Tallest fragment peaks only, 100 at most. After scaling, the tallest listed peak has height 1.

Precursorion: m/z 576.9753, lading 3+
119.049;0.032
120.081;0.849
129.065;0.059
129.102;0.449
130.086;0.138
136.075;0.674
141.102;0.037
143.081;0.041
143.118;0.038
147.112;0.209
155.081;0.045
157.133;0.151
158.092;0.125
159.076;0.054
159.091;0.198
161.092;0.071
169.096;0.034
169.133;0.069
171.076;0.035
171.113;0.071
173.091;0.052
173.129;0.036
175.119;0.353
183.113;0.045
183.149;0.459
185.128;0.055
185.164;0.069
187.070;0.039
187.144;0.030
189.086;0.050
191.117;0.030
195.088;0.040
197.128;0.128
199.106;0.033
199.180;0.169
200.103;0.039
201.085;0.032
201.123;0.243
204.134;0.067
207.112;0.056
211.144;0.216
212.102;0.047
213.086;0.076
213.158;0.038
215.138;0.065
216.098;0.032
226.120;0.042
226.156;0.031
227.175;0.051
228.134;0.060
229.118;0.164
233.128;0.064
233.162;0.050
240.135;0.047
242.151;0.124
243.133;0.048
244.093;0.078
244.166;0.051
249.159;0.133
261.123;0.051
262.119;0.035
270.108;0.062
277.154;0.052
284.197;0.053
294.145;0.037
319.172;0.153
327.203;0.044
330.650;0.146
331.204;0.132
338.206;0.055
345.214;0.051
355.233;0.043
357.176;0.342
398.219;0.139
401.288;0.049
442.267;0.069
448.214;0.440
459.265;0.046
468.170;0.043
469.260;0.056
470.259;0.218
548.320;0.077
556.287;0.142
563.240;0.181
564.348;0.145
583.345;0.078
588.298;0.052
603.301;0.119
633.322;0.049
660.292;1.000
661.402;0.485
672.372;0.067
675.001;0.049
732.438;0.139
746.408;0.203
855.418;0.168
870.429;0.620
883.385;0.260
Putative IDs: {"LDQLIYIPLPDEGSR": "high, 99%"}
Modified residues: none
Theoretical neutral mass: 1727.9094 Da
Intensity explained: 39%
Backbone bonds with an ion: 11 of 14
Precursor neutral mass: 1727.904 Da
Stretches of unproven order: L1-D2, P8-L9, G13-S14
Fragment matches: y1 = 175.119; y3 = 319.172; y4 = 448.214; y5 = 563.240; y6 = 660.292; y6++ = 330.650; y8 = 870.429; b2 = 229.118; b3 = 357.176; b4 = 470.259; b5 = 583.345; b6 = 746.408; y1-NH3 = 158.092; y4-NH3++ = 216.098; a2 = 201.123; a4 = 442.267; int. QLI = 355.233; immonium Y = 136.075

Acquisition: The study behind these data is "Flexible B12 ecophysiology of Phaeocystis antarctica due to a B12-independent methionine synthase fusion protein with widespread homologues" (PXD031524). organism=Phaeocystis antarctica. The proteins were cleaved with trypsin. The measurements were made on Q Exactive.